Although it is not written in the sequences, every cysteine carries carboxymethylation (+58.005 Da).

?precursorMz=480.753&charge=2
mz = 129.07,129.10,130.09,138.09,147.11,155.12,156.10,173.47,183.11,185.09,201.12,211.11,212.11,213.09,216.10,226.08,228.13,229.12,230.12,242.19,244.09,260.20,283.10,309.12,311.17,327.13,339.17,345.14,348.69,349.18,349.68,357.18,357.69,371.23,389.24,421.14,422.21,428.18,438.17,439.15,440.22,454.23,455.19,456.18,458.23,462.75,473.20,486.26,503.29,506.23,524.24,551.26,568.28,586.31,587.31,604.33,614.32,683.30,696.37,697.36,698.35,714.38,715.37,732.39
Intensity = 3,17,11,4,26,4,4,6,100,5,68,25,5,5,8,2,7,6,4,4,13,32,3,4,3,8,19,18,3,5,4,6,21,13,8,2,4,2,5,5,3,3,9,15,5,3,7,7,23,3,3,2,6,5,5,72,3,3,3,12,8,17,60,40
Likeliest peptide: EVQTNELK
ID confidence: 99%
PTMs: none
Calculated mass: 959.4924 Da
Share of listed intensity explained: 70%
Bond coverage: 6 of 7
Species: Homo sapiens
Measured neutral mass: 959.491 Da
Peak assignments:
| m/z | ion |
|---|---|
| 147.11 | y1 |
| 260.20 | y2 |
| 389.24 | y3 |
| 503.29 | y4 |
| 604.33 | y5 |
| 732.39 | y6 |
| 229.12 | b2 |
| 357.18 | b3 |
| 458.23 | b4 |
| 129.10 | y1-H2O |
| 130.09 | y1-NH3 |
| 242.19 | y2-H2O |
| 371.23 | y3-H2O |
| 486.26 | y4-NH3 |
| 587.31 | y5-NH3 |
| 714.38 | y6-H2O |
| 715.37 | y6-NH3 |
| 357.69 | y6-H2O++ |
| 211.11 | b2-H2O |
| 339.17 | b3-H2O |
| 440.22 | b4-H2O |
| 683.30 | b6-H2O |
| 201.12 | a2 |
| 212.11 | internal QT-H2O |
| 216.10 | internal TN |
| 226.08 | internal NE-H2O |
| 228.13 | internal VQ |
| 230.12 | internal QT |
| 244.09 | internal NE |
| 327.13 | internal TNE-H2O |
| 345.14 | internal TNE |
| 473.20 | internal QTNE |

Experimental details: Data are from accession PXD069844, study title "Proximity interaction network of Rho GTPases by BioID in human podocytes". Derived from Homo sapiens. Sample details: material: immortalized podocytes, streptavidin pulldown; treatment: BioID bait Cdc42; genotype: wild type. The digestion used trypsin. Which instrument? Orbitrap Fusion.